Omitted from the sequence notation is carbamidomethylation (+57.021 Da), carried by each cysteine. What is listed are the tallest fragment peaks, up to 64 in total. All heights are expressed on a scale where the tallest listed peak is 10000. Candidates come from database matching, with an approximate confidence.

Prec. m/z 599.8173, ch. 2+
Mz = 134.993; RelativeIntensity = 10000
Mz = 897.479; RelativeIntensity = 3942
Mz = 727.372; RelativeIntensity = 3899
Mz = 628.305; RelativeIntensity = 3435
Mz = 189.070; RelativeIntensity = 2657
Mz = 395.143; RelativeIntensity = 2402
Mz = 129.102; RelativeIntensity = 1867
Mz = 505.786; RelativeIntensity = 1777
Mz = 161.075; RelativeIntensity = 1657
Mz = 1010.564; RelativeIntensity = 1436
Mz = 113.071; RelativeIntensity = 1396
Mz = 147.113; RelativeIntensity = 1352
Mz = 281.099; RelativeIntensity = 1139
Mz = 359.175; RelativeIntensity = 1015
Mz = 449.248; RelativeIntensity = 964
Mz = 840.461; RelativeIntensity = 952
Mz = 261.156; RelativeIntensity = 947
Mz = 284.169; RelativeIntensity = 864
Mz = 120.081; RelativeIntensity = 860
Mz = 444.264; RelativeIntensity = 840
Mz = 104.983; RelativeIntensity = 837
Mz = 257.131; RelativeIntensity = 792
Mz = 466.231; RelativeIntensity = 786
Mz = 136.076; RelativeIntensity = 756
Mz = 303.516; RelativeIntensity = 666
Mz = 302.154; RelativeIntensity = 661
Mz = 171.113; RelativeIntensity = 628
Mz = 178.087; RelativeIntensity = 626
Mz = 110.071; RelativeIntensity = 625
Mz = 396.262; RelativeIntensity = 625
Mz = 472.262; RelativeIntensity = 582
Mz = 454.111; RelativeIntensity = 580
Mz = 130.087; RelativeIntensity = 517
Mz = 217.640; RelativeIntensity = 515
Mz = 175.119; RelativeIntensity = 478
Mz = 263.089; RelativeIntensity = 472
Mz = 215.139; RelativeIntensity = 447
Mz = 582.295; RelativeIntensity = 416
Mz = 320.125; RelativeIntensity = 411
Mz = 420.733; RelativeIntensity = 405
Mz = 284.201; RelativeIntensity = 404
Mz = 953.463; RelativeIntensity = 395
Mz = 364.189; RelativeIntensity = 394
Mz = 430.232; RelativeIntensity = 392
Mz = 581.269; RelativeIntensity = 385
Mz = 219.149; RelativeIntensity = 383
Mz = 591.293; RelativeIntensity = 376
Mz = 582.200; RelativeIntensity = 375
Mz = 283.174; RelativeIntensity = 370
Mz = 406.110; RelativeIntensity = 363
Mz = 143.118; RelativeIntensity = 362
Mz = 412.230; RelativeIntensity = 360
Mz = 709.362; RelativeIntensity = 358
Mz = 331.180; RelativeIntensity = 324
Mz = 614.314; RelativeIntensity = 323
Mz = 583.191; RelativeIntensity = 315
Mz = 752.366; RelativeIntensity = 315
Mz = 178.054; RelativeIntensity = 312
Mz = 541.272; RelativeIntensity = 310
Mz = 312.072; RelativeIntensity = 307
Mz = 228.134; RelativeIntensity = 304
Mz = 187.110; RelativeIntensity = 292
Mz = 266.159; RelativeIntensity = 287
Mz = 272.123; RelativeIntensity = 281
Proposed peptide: GMLGLVSEQHK
Confidence: 0.99
Modified residues: none; Elemental formula: C51H87N15O16S; Monoisotopic mass: 1197.6176 Da; Mass error: +2.0 ppm; Matched intensity: 52%; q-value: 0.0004; Protein match: Aldo/keto reductase (KB449_11430, A0ABT6THZ2); Protein positions: 178-188; Order not fixed by the main ion series: G1-M2
Fragment annotation: 147.113 y1; 284.169 y2; 412.230 y3; 541.272 y4; 628.305 y5; 727.372 y6; 364.189 y6++; 840.461 y7; 420.733 y7++; 897.479 y8; 449.248 y8++; 1010.564 y9; 505.786 y9++; 189.070 b2; 302.154 b3; 359.175 b4; 472.262 b5; 129.102 y1-H2O; 130.087 y1-NH3; 266.159 y2-H2O; 709.362 y6-H2O; 161.075 a2; 331.180 a4; 444.264 a5; 143.118 int(LG-CO); 171.113 int(LG); 187.110 int(VS); 110.071 imm H

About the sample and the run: Sample from Cohnella sp. Sample details: strain: 56 VKM B-36720; genome: JAZDQE000000000; material: culture supernatant (secretome); extract: in-gel tryptic digest. Proteins were digested with trypsin. Acquired on Q Exactive HF with HCD.